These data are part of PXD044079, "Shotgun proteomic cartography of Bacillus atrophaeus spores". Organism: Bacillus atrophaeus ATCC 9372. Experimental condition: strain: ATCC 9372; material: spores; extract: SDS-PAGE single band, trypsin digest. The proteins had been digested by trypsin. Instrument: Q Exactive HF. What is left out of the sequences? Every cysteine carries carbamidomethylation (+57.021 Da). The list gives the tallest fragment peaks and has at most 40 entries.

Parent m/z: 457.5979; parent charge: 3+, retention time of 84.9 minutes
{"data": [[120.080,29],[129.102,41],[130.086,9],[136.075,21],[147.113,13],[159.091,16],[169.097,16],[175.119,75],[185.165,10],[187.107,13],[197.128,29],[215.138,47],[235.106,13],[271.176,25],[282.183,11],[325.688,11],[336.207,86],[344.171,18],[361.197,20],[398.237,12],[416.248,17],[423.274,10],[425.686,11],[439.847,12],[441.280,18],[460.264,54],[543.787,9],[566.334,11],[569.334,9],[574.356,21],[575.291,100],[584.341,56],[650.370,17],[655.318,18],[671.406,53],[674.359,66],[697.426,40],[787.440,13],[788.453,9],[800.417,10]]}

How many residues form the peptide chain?
12 residues in total.

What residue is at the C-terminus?
Arginine (R)

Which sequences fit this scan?
KSLSPALVDVWR
Chance of being right: 99%
Next best: nothing close

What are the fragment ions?
y4 575.291
y1 175.119
y5 674.359
b6 584.341
y3 460.264
b7 697.426
y2 361.197
y2-17 344.171
b4 416.248
int. PA 169.097
immonium W 159.091
y6 787.440
b4-18 398.237
b6-18 566.334

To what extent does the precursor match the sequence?
The error is +0.1 ppm relative to the theoretical m/z of 457.5979.